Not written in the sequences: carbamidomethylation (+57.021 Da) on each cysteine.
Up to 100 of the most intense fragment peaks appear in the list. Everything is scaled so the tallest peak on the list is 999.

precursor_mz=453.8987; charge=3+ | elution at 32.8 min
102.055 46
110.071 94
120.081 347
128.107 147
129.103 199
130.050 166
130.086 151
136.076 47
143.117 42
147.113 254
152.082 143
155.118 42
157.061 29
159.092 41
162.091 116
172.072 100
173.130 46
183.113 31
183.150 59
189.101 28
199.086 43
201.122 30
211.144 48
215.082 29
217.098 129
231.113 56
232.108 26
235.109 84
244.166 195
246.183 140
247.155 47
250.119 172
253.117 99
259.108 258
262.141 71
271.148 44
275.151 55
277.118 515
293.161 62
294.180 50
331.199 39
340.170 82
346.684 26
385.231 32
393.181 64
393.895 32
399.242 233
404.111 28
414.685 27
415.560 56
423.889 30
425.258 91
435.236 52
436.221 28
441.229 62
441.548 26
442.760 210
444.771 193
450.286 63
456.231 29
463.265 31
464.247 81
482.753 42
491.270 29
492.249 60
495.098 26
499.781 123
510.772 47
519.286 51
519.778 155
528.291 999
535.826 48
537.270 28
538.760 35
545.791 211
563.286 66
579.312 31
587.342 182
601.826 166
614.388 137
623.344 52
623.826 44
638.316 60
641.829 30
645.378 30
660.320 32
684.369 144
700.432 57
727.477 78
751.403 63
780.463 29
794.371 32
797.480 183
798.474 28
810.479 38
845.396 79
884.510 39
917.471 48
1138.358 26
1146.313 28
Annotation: 528.291: y9++ | 277.118: a2 | 120.081: F immonium | 147.113: y1 | 399.242: y6++ | 442.760: y7++ | 129.103: y1-H2O | 797.480: y6 | 587.342: y4 | 130.050: a1 | 601.826: y10++ | 519.778: y9-NH3++ | 130.086: y1-NH3 | 499.781: y8++ | 172.072: internal GN | 110.071: H immonium | 450.286: y3 | 183.150: internal PL-CO | 700.432: y5 | 435.236: internal SPLH | 519.286: y9-H2O++ | 294.180: y2 | 211.144: internal PL | 884.510: y7 | 491.270: y8-NH3++
Best hit: [Acetyl]-DFGNSPLHRFK
ID confidence: 99%
Other candidates: -
Elemental formula: C62H90N18O17; Mass error: +0.8 ppm; Bond coverage: 10 of 10; Protein: Polypyrimidine tract-binding protein 2 (PTBP2, Q9UKA9); Position in protein: 430-440; Measured neutral mass: 1358.674 Da; Stretches of unproven order: none

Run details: The biological material was derived from Homo sapiens. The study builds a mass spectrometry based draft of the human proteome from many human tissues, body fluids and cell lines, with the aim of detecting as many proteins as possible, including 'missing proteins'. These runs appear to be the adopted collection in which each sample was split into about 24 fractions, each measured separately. Peptides were produced with trypsin as the protease. The fragmentation method was HCD.